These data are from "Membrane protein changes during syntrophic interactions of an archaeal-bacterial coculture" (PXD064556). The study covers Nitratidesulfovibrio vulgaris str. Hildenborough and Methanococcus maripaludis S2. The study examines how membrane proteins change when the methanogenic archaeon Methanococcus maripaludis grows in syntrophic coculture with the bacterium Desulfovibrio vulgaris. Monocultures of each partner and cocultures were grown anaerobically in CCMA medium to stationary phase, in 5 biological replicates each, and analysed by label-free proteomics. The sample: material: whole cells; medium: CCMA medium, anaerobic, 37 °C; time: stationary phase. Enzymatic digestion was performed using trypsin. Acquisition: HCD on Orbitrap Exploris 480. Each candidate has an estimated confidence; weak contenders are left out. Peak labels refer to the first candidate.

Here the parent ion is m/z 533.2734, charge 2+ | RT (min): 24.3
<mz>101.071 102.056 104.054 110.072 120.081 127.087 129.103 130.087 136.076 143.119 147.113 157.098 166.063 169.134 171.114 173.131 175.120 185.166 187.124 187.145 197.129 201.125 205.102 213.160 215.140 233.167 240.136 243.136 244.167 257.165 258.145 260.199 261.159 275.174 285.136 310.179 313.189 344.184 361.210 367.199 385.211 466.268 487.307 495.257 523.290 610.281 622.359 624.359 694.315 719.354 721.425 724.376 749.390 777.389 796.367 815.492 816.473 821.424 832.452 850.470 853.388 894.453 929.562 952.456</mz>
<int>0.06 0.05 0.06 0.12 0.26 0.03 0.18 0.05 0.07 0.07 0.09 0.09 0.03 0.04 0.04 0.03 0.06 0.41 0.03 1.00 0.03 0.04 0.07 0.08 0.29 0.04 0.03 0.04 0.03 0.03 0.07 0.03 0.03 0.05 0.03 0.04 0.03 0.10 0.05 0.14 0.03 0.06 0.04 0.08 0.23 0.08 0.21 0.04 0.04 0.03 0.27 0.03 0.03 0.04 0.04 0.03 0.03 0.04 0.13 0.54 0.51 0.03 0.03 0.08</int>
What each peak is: 147.113 is y1 +K, 275.174 is y2 +Q, 495.257 is y4 +GY, 610.281 is y5 +D, 796.367 is y6 +W, 853.388 is y7 +G, 952.456 is y8 +V, 213.160 is b2 +LV, 129.103 is y1-H2O, 130.087 is y1-NH3, 258.145 is y2-NH3, 185.166 is a2, 101.071 is imm Q, 136.076 is imm Y
Best candidate: LVGWDGYQK
How sure: almost certain, 99%
Modifications: none
Chemical formula: C50H72N12O14
Mass error: +3.0 ppm
Share of listed intensity explained: 28%
Cleavages seen: 7 of 8
Source protein: Uncharacterized protein (DVU_1034, Q72D95)
Organism: Nitratidesulfovibrio vulgaris
Measured neutral mass: 1064.532 Da
Order taken from the database: G6-Y7
Probably mixed in: TLEVVGVGYK, charge 2, m/z 532.81; its peaks: 215.140 is b2, 310.179 is y2, 344.184 is b3, 367.199 is y3, 466.268 is y4, 523.290 is y5, 622.359 is y6, 721.425 is y7, 850.470 is y8